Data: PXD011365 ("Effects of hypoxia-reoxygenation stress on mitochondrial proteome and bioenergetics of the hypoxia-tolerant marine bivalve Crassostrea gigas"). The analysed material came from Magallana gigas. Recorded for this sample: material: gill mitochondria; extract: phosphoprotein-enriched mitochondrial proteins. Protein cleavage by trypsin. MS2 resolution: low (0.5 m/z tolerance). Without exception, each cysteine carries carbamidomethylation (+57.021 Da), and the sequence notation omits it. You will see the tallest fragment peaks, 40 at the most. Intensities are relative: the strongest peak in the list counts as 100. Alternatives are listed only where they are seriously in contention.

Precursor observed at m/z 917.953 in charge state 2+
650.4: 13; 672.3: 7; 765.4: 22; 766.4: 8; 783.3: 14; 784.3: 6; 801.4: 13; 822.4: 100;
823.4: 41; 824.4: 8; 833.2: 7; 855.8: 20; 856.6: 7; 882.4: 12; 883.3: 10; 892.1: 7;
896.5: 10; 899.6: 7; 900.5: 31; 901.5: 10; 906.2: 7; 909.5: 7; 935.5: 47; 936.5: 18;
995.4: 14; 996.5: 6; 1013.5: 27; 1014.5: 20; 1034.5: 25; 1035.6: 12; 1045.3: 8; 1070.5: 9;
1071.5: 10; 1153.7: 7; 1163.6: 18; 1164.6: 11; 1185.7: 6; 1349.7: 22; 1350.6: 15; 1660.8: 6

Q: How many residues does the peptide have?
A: Its length is 16 residues.

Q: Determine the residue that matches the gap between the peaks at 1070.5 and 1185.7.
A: The separation is 115.2, consistent with aspartate (D) at residue mass 115.0.

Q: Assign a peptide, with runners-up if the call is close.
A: VSADIWEVLGDNDFVR
Conf.: confident, 99%

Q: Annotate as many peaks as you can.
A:
| m/z | ion |
|---|---|
| 822.4 | y7 |
| 935.5 | y8 |
| 823.4 | y7+i |
| 900.5 | b8 |
| 1013.5 | b9 |
| 1034.5 | y9 |
| 1349.7 | y11 |
| 765.4 | y6 |
| 1014.5 | b9+i |
| 1163.6 | y10 |
| 936.5 | y8+i |
| 1350.6 | y11+i |
| 995.4 | b9-H2O |
| 783.3 | b7-H2O |
| 650.4 | y5 |
| 801.4 | b7 |
| 1035.6 | y9+i |
| 882.4 | b8-H2O |
| 1164.6 | y10+i |
| 901.5 | b8+i |
| 1070.5 | b10 |
| 766.4 | y6+i |
| 672.3 | b6 |
| 1185.7 | b11 |
| 1660.8 | b15 |
| 996.5 | b9-H2O+i |

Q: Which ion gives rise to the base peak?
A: The peak at m/z 822.4 is the ion y7, which here means the last 7 residues (GDNDFVR), charge 1+.

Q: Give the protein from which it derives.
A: phosphoenolpyruvate carboxykinase (GTP) (A0A8W8KGE8), residues 186 to 201; it is shared, with other genes numbering 3.